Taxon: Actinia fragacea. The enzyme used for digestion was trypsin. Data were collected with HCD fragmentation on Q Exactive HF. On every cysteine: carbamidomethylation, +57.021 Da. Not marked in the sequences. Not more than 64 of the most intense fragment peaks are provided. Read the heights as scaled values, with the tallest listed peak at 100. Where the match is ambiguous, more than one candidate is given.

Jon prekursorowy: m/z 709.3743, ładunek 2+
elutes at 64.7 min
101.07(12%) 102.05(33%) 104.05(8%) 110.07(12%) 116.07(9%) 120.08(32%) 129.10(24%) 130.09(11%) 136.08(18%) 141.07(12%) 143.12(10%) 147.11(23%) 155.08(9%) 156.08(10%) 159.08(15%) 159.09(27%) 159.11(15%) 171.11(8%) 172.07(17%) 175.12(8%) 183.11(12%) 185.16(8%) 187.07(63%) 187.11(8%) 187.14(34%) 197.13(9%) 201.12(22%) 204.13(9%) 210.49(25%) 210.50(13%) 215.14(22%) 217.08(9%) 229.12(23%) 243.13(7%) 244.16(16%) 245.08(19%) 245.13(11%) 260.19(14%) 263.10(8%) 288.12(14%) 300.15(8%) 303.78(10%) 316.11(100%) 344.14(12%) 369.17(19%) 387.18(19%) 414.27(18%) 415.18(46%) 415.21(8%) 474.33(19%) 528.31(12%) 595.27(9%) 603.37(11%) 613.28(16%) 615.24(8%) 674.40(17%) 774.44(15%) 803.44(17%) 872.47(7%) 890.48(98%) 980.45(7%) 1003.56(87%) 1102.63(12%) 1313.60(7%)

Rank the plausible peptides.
{"ADEVISEAETLLK": 0.99}

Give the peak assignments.
147.11: y1, 260.19: y2, 474.33: y4, 603.37: y5, 674.40: y6, 803.44: y7, 890.48: y8, 1003.56: y9, 1102.63: y10, 187.07: b2, 316.11: b3, 415.18: b4, 129.10: y1-H2O, 130.09: y1-NH3, 872.47: y8-H2O, 159.08: a2, 288.12: a3, 387.18: a4, 183.11: int. IS-H2O, 187.14: int. TL-CO, 197.13: int. TL-H2O, 201.12: int. IS, 215.14: int. TL, 217.08: int. SE, 229.12: int. EV, 245.08: int. DE, 344.14: int. DEV, 102.05: Imm-E

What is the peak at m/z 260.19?
m/z 260.19 is due to y2, that is, the last 2 residues (LK), charge 1+.

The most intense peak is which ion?
The signal at m/z 316.11 corresponds to b3, namely the first 3 residues (ADE), charge 1+.

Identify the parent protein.
Endoplasmic reticulum resident protein 29-like (LOC116287260, A0A6P8HAU3, Actinia tenebrosa), residues 165 to 177.